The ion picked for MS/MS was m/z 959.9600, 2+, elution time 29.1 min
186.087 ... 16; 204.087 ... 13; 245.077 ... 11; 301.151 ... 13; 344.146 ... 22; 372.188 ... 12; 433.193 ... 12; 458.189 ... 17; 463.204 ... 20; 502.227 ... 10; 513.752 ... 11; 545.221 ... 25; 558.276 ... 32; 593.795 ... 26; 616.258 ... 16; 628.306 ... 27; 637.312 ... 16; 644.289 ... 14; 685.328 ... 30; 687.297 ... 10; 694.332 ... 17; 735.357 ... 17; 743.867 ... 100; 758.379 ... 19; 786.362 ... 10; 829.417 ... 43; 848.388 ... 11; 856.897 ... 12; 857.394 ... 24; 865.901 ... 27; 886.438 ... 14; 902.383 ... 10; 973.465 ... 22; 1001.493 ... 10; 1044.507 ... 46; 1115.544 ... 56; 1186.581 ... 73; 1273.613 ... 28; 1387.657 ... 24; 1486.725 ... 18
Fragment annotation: y4+ = 433.193, b2+ +NA = 186.087, b6+ = 502.227, b8+ +KQ = 758.379, b9+ +A = 829.417, b10+ +G = 886.438, b11+ +S = 973.465, b12+ +A = 1044.507, b13+ +A = 1115.544, b13++ = 558.276, b14+ +A = 1186.581, b14++ = 593.795, b15+ +S = 1273.613, b15++ = 637.312, b16+ +N = 1387.657, b16++ = 694.332, b17+ +V = 1486.725, b17++ = 743.867, b19++ +ED = 865.901, y8-H2O+ = 786.362, y9-H2O+ = 857.394, b12-H2O++ = 513.752, b16-H2O++ = 685.328, b17-NH3++ = 735.357, b19-H2O++ = 856.897, int. ED = 245.077, int. SNV = 301.151, int. VED = 344.146, int. ASNV = 372.188, int. NVED = 458.189
Candidate: NAGSTAKQAGSAAASNVEDVA
Confidence: 99%
Close rivals: none
Elemental formula: C76H127N25O33 | Precursor error: +1.4 ppm | Bond coverage: 13 of 20 | Source protein: Uncharacterized protein (LOC112272658, A0A2K1IX92) | Location: 133-153 | Order not shown by the fragments: N1-A2, G3-A6, K7-Q8, E18-D19, V20-A21

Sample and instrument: The sample was sourced from Physcomitrium patens. Peptidomic mass spectrometry of the moss Physcomitrella patens was used to validate translation of small open reading frames predicted in long non-coding RNAs. Sample details: material: gametophore; extract: endogenous peptides. These are peptides measured without any protease digest. Instrument = Q Exactive HF; fragmentation = HCD.